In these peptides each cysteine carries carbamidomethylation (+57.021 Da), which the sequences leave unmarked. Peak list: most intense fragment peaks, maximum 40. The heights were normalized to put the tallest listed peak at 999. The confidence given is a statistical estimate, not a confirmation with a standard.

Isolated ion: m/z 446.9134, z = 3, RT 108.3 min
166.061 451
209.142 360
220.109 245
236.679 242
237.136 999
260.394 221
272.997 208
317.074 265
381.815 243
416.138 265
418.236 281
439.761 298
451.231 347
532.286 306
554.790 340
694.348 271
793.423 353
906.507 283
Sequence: VHDVKDVLDSVL
Posterior probability: 99%
Not ruled out: -
Modifications: none | Molecular formula: C59H99N15O20 | Precursor mass error: -0.5 ppm | Matched intensity: 49% | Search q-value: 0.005 | Termini: one end was not made by the enzyme | Order not shown by the fragments: V1-H2, D3-V4, K5-D6, D9-S10, V11-L12
What each peak is: a2 at 209.142 | b2 at 237.136 | b4 at 451.231 | b10^2 at 554.790 | b6 at 694.348 | b7 at 793.423 | b8 at 906.507

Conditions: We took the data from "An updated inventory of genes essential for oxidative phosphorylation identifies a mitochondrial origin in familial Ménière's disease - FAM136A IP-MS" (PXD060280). This one is from Homo sapiens. The proteins were cleaved with trypsin. Spectra were acquired by HCD fragmentation; the instrument was Orbitrap Exploris 480.